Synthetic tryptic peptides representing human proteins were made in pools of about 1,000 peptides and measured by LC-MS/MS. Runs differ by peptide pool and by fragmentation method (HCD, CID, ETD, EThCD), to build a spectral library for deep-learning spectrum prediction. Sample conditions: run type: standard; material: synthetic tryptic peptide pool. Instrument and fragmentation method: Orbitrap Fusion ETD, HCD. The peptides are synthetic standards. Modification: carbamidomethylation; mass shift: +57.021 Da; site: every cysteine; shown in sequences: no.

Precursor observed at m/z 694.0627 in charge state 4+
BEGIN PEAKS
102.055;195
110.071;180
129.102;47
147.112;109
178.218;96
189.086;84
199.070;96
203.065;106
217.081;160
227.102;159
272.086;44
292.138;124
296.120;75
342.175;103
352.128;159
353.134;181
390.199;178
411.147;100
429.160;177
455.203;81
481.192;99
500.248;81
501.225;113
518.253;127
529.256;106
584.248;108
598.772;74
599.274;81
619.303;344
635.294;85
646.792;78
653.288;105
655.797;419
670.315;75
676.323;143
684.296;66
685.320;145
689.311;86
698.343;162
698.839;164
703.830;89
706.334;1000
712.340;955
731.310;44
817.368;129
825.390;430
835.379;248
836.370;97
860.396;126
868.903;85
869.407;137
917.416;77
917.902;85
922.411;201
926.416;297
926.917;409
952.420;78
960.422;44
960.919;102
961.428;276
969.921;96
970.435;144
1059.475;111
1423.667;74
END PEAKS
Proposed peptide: PGHYEFTQVHNLPESDSESTQNEK
Estimated probability: 99%
PTMs: none
Chemical formula: C118H173N33O45
Calculated monoisotopic mass: 2772.2263 Da
Error: -1.7 ppm
Bonds covered: 18 of 23
Neutral mass: 2772.222 Da
Order taken from the database: P1-H3, T7-Q8, P13-E14, N22-E23
Fragment ions:
y1: 147.112
y3: 390.199
y4: 518.253
y5: 619.303
y6: 706.334
y7: 835.379
y8: 922.411
b3: 292.138
b4: 455.203
b5: 584.248
b6: 731.310
b8: 960.422
b9: 1059.475
b10^2: 598.772
b11^2: 655.797
b12: 1423.667
b12^2: 712.340
b14^2: 825.390
b15^2: 868.903
b16^2: 926.416
b17^2: 969.921
y1-H2O: 129.102
y4-H2O: 500.248
y4-NH3: 501.225
y6-NH3: 689.311
y7-H2O: 817.368
b11-H2O^2: 646.792
b12-NH3^2: 703.830
b15-NH3^2: 860.396
b16-H2O^2: 917.416
b16-NH3^2: 917.902
b17-H2O^2: 960.919
b17-NH3^2: 961.428
int. ST: 189.086
int. ES-H2O: 199.070
int. SD: 203.065
int. ES: 217.081
int. PE: 227.102
int. PESD: 429.160
Imm-E: 102.055
Imm-H: 110.071
b10^2 13C: 599.274
y7 13C: 836.370
b15^2 13C: 869.407
b16^2 13C: 926.917
b17^2 13C: 970.435